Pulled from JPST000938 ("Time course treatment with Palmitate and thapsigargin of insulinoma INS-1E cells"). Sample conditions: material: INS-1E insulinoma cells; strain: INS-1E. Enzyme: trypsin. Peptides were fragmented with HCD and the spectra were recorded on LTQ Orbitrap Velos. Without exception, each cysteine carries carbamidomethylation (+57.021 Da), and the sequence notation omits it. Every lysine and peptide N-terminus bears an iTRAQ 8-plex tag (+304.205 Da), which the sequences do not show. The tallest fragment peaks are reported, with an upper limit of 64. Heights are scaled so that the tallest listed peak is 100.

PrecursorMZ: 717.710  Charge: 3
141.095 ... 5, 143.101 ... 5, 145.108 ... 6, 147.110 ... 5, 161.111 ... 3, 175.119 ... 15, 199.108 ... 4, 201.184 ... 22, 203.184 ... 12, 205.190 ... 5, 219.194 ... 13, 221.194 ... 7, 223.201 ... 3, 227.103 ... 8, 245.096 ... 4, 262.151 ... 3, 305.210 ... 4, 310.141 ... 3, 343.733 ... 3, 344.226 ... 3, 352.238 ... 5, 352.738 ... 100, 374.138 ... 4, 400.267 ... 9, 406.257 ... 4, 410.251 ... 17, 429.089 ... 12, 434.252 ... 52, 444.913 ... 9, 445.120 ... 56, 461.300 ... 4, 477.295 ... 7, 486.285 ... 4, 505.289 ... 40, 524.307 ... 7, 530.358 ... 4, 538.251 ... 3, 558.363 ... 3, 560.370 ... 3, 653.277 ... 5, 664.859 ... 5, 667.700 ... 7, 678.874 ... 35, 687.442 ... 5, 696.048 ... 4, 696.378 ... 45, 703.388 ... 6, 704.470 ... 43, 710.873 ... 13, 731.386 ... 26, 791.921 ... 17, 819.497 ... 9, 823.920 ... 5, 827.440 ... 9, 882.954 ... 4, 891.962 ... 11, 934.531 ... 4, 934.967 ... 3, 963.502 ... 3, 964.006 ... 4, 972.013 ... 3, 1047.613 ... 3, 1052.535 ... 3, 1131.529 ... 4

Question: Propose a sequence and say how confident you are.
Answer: EAPEPM(ox)ELDDPKR, probability 0.99

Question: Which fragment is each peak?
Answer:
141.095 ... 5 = none, 143.101 ... 5 = none, 145.108 ... 6 = none, 147.110 ... 5 = none, 161.111 ... 3 = none, 175.119 ... 15 = y1, 199.108 ... 4 = internal PE-CO, 201.184 ... 22 = none, 203.184 ... 12 = none, 205.190 ... 5 = none, 219.194 ... 13 = none, 221.194 ... 7 = none, 223.201 ... 3 = none, 227.103 ... 8 = internal PE, 245.096 ... 4 = internal PM(ox), 262.151 ... 3 = none, 305.210 ... 4 = tag ion, 310.141 ... 3 = none, 343.733 ... 3 = none, 344.226 ... 3 = y3-NH3²⁺, 352.238 ... 5 = none, 352.738 ... 100 = y3²⁺, 374.138 ... 4 = internal EPM(ox), 400.267 ... 9 = none, 406.257 ... 4 = a1, 410.251 ... 17 = y4²⁺, 429.089 ... 12 = none, 434.252 ... 52 = b1, 444.913 ... 9 = none, 445.120 ... 56 = none, 461.300 ... 4 = none, 477.295 ... 7 = a2, 486.285 ... 4 = none, 505.289 ... 40 = b2, 524.307 ... 7 = y6²⁺, 530.358 ... 4 = internal PK, 538.251 ... 3 = none, 558.363 ... 3 = none, 560.370 ... 3 = none, 653.277 ... 5 = none, 664.859 ... 5 = none, 667.700 ... 7 = none, 678.874 ... 35 = y9-CH4SO²⁺, 687.442 ... 5 = y3-NH3, 696.048 ... 4 = none, 696.378 ... 45 = parent-CH4SO³⁺, 703.388 ... 6 = a4, 704.470 ... 43 = y3, 710.873 ... 13 = y9²⁺, 731.386 ... 26 = b4, 791.921 ... 17 = y11-CH4SO²⁺, 819.497 ... 9 = y4, 823.920 ... 5 = y11²⁺, 827.440 ... 9 = none, 882.954 ... 4 = none, 891.962 ... 11 = none, 934.531 ... 4 = y5, 934.967 ... 3 = none, 963.502 ... 3 = none, 964.006 ... 4 = none, 972.013 ... 3 = none, 1047.613 ... 3 = y6, 1052.535 ... 3 = none, 1131.529 ... 4 = none

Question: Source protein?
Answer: Signal transducer and activator of transcription 1 (Stat1, A0A0G2JX93, Rattus norvegicus), residues 1084 to 1096; it is shared, with other genes numbering 1.

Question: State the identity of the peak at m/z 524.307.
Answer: m/z 524.307 is labelled y6²⁺, which refers to the last 6 residues (LDDPKR), charge 2+.

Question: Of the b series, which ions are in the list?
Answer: b1, b2 and b4.

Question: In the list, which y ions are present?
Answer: y1, y3, y4, y5, y6, y9 and y11.